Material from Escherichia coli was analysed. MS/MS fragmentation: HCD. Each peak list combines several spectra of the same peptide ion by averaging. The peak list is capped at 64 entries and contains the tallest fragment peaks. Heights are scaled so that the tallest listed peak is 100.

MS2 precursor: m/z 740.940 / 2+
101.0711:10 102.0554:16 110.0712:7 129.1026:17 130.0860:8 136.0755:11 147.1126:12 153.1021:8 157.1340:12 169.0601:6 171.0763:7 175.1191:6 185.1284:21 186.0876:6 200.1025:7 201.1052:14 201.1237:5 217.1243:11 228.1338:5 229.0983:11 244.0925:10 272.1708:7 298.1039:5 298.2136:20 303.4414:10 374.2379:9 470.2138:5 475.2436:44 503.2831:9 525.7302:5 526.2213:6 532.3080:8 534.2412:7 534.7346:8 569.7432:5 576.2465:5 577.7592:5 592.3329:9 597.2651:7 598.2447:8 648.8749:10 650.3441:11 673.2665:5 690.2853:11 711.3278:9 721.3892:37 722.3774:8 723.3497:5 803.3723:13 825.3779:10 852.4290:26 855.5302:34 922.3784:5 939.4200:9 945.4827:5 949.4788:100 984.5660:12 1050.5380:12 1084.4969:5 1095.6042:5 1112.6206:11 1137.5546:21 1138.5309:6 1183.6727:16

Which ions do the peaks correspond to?
147.1126	y1 +K
532.3080	y5
855.5302	y8 +PLL
984.5660	y9 +E
1112.6206	y10 +Q
1183.6727	y11 +A
592.3329	y11++
648.8749	y12++ +I
185.1284	b2 +AL
298.2136	b3 +I
129.1026	y1-H2O
130.0860	y1-NH3
1095.6042	y10-NH3
157.1340	a2
101.0711	imm Q
102.0554	imm E

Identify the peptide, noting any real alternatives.
ALIAQEPLLGAKEK, 0.99

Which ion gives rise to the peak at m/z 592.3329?
For m/z 592.3329, the assignment is y11++: the last 11 residues (AQEPLLGAKEK), charge 2+.

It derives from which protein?
Penicillin-binding protein activator LpoA (lpoA, P45464), residues 157 to 170.